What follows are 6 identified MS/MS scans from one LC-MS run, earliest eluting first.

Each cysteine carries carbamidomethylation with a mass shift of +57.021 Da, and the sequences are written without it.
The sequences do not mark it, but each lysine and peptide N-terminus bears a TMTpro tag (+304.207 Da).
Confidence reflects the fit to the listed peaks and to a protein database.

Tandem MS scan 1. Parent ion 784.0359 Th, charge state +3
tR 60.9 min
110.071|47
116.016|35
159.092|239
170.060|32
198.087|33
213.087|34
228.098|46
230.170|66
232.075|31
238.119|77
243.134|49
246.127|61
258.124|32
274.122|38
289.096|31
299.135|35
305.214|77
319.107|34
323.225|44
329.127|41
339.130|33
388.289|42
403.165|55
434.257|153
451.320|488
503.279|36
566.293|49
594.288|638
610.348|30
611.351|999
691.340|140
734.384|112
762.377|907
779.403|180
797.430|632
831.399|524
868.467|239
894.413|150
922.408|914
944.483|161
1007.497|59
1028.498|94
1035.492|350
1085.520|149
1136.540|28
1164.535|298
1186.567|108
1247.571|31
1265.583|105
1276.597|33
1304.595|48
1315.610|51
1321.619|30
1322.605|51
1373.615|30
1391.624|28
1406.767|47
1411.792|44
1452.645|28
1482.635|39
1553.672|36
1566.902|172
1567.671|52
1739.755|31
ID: ECPACIETGCAWCK (0.99)
Explained intensity: 80%
Precursor neutral mass: 2349.086 Da
Assigned peaks: 159.092 = immonium W; 232.075 = AC internal; 243.134 = IE internal; 246.127 = CI-CO internal; 258.124 = AW internal; 274.122 = CI internal; 289.096 = GCA internal; 305.214 = whole tag; 319.107 = TGC internal; 329.127 = CPA internal; 403.165 = CIE internal; 434.257 = b1; 451.320 = y1; 566.293 = a2; 594.288 = b2; 611.351 = y2; 691.340 = b3; 734.384 = a4; 762.377 = b4; 797.430 = y3; 868.467 = y4; 894.413 = a5; 922.408 = b5; 1007.497 = a6; 1028.498 = y5; 1035.492 = b6; 1085.520 = y6; 1136.540 = a7; 1164.535 = b7; 1186.567 = y7; 1247.571 = b8-H2O; 1265.583 = b8; 1304.595 = b9-H2O; 1315.610 = y8; 1322.605 = b9; 1482.635 = b10; 1553.672 = b11; 1739.755 = b12

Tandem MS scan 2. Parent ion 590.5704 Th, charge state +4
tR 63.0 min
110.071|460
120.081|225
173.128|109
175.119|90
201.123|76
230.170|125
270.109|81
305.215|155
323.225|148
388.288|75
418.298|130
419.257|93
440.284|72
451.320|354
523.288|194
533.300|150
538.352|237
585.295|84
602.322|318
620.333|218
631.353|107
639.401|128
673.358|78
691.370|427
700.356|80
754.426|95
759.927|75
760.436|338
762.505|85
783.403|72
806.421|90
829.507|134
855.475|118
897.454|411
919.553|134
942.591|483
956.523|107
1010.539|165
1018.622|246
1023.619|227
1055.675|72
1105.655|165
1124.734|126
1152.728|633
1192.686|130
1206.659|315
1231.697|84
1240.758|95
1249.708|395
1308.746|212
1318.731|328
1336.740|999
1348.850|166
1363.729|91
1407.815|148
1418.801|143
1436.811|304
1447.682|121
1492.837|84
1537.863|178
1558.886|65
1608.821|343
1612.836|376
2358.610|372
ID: NNSAIDSGINLTTDTSK (0.99)
Explained intensity: 27%
Precursor neutral mass: 2358.252 Da
Assigned peaks: 305.215 = whole tag; 419.257 = b1; 451.320 = y1; 533.300 = b2; 538.352 = y2; 602.322 = b3-H2O; 620.333 = b3; 639.401 = y3; 673.358 = b4-H2O; 691.370 = b4; 754.426 = y4; 855.475 = y5; 956.523 = y6; 1336.740 = y10-NH3

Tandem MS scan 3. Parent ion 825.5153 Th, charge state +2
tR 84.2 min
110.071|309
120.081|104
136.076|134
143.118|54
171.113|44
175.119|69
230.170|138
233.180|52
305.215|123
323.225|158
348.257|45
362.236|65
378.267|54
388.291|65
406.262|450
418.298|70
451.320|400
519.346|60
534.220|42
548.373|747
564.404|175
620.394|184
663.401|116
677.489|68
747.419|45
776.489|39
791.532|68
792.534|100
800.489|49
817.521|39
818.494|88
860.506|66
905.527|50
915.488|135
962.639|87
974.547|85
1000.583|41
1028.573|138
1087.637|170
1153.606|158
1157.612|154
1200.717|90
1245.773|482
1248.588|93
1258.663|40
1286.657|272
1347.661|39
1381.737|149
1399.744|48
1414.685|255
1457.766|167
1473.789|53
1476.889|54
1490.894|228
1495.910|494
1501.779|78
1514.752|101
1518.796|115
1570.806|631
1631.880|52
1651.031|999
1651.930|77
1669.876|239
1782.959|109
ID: TPWGINIIK (0.90)
Explained intensity: 13%
Precursor neutral mass: 1649.016 Da
Assigned peaks: 305.215 = whole tag; 378.267 = a1; 406.262 = b1; 451.320 = y1; 564.404 = y2; 677.489 = y3; 791.532 = y4

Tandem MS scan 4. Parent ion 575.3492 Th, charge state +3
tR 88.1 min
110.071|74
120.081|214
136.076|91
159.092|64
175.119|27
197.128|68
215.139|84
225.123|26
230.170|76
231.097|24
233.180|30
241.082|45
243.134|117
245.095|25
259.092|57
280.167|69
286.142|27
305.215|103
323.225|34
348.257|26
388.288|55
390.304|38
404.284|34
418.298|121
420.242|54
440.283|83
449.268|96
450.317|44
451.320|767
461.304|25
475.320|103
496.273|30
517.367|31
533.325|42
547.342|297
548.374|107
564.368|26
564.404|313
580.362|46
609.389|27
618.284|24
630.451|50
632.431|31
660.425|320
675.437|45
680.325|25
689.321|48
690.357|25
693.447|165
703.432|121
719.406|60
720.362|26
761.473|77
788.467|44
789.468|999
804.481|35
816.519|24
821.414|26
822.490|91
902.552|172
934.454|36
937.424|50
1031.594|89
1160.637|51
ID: LELELEELK (0.99)
Explained intensity: 65%
Precursor neutral mass: 1723.026 Da
Assigned peaks: 215.139 = EL-CO internal; 225.123 = EL-H2O internal; 231.097 = EE-CO internal; 241.082 = EE-H2O internal; 243.134 = EL internal; 259.092 = EE internal; 305.215 = whole tag; 390.304 = a1; 418.298 = b1; 451.320 = y1; 547.342 = b2; 564.404 = y2; 632.431 = a3; 660.425 = b3; 675.437 = y3-H2O; 693.447 = y3; 761.473 = a4; 789.468 = b4; 804.481 = y4-H2O; 822.490 = y4; 902.552 = b5; 1031.594 = b6; 1160.637 = b7

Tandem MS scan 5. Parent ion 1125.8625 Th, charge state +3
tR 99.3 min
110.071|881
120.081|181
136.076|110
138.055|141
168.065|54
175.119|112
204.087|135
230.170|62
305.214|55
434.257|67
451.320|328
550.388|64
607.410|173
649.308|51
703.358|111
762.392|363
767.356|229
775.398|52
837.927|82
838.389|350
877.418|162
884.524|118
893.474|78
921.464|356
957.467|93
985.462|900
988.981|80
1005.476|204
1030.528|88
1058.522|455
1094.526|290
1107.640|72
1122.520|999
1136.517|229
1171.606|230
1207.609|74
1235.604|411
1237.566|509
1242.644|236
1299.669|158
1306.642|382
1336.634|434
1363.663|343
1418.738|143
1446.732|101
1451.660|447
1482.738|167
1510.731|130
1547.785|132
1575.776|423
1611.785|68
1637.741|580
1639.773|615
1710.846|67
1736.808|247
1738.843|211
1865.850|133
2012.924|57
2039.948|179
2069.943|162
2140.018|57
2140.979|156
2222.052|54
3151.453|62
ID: EM(ox)ADAFHLAGFEVWDVTMQDLCSGAVR (0.99)
Explained intensity: 86%
Precursor neutral mass: 3374.566 Da
Assigned peaks: 110.071 = immonium H; 120.081 = immonium F; 175.119 = y1; 305.214 = whole tag; 434.257 = b1; 649.308 = y6; 703.358 = b4-CH4SO; 762.392 = y7; 767.356 = b4; 838.389 = b5; 877.418 = y8; 921.464 = b6-CH4SO; 957.467 = a6; 985.462 = b6; 1005.476 = y9; 1058.522 = b7-CH4SO; 1094.526 = a7; 1122.520 = b7; 1136.517 = y10; 1171.606 = b8-CH4SO; 1207.609 = a8; 1235.604 = b8; 1237.566 = y11; 1242.644 = b9-CH4SO; 1299.669 = b10-CH4SO; 1306.642 = b9; 1336.634 = y12; 1363.663 = b10; 1446.732 = b11-CH4SO; 1451.660 = y13; 1482.738 = a11; 1510.731 = b11; 1575.776 = b12-CH4SO; 1611.785 = a12; 1637.741 = y14; 1639.773 = b12; 1710.846 = a13; 1736.808 = y15; 1738.843 = b13; 1865.850 = y16; 2012.924 = y17; 2039.948 = b15; 2069.943 = y18; 2140.979 = y19; 2222.052 = b17-H2O

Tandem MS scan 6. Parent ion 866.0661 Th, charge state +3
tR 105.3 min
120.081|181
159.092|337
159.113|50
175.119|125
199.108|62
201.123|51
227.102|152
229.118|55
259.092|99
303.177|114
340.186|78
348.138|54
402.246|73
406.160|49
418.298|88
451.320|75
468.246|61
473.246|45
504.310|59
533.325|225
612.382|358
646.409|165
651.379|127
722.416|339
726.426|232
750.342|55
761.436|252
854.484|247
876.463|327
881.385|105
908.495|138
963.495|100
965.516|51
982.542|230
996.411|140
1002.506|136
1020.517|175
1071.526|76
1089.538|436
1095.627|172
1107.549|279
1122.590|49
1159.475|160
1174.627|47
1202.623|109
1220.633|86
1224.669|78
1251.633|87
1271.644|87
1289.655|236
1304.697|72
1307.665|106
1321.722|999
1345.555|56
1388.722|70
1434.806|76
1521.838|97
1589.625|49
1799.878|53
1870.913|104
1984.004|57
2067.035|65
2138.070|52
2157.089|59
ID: QAFAWVDEWYDMTMDEVR (0.99)
Explained intensity: 22%
Precursor neutral mass: 2595.176 Da
Assigned peaks: 120.081 = immonium F; 159.092 = immonium W; 175.119 = y1; 504.310 = b2; 651.379 = b3; 722.416 = b4; 750.342 = y6; 881.385 = y7; 908.495 = b5; 996.411 = y8; 1122.590 = b7; 1159.475 = y9; 1251.633 = b8; 1345.555 = y10; 1589.625 = y12

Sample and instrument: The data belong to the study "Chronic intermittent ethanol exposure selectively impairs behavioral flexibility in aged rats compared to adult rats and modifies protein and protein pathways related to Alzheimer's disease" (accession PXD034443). Derived from Rattus norvegicus. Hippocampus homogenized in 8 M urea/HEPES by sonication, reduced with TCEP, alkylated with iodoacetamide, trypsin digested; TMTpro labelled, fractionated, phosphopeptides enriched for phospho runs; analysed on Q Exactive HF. Recorded for this sample: material: hippocampus; time: young adult (8 weeks old at start); tmt mix: ethanol gavage and water gavage rats; fraction: 22. Digestion protease: trypsin. MS used: Q Exactive HF.